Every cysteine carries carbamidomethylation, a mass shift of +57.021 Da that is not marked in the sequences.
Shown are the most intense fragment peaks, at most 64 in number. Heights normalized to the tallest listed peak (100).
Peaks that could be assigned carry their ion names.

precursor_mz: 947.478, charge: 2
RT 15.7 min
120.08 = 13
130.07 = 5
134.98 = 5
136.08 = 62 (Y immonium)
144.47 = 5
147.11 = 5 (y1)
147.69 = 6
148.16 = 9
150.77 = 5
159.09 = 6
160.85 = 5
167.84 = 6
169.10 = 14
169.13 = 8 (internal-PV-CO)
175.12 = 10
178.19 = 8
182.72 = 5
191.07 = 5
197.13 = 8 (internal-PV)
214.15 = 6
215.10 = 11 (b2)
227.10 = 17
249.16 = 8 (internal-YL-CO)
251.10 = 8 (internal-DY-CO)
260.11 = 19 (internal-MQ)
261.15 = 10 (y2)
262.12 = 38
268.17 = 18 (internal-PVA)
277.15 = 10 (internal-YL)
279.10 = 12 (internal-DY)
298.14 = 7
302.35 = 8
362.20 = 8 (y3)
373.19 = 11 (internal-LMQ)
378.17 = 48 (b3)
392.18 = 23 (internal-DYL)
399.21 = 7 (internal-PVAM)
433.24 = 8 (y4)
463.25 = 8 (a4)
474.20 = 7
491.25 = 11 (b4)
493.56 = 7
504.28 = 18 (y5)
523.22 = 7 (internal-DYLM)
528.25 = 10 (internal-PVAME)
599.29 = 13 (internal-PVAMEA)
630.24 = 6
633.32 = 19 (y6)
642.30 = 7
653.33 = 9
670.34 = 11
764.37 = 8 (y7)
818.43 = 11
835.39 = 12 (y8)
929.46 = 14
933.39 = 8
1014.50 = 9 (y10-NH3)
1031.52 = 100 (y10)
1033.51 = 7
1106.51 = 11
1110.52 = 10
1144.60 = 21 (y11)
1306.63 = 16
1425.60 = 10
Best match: VDYLMQLPVAMEAATNK - 0.99
Modifications: none
Molecular formula: C83H136N20O26S2
Calculated mass: 1892.9376 Da
Matched intensity: 62%
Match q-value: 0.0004
Residues whose order the peaks leave open: V1-D2, M5-Q6, P8-V9

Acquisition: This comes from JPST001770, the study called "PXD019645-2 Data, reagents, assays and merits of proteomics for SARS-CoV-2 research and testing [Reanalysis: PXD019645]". Protein digestion was performed with trypsin. Instrument of acquisition: Orbitrap Fusion Lumos.